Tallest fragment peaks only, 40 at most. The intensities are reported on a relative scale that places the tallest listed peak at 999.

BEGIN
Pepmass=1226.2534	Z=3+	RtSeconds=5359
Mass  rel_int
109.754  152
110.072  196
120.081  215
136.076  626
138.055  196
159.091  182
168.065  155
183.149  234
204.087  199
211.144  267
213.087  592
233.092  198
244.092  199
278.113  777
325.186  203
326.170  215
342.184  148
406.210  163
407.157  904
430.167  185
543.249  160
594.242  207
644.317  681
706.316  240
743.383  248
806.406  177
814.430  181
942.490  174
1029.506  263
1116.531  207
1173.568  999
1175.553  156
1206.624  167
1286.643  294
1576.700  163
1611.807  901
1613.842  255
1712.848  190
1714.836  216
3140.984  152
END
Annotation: y3 +C(+57.02)VK 406.210 | y5 +HT 644.317 | y6 +V 743.383 | y7 +A 814.430 | y9 +GA 942.490 | y10 +S 1029.506 | y11 +S 1116.531 | y12 +G 1173.568 | y13 +L 1286.643 | y16 +PDI 1611.807 | y16++ 806.406 | y17 +T 1712.848 | b2 +YN 278.113 | b3 +E 407.157 | b5 +WL 706.316 | b30-NH3++ 1576.700 | int. PL-CO 183.149 | int. PL 211.144 | int. PD 213.087 | int. MT 233.092 | int. NE 244.092 | int. NPL 325.186 | int. PDI 326.170 | int. PLM 342.184 | int. NEW 430.167 | int. NEWL 543.249 | immonium H 110.072 | immonium Y 136.076 | immonium W 159.091
Match: YNEWLQDGSQLSSNPLMTPDILGSSGAAVHTC(+57.02)VK with an M+1 precursor 85%
PTMs: carbamidomethylation on C32; Elemental formula: C158H247N43O54S2; Bonds covered: 14 of 33

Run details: The sample under study is from Homo sapiens. Recorded for this sample: material: kidney tissue; method: LC-MS/MS, Q Exactive HF. The digesting enzyme was trypsin. Fragmentation by HCD.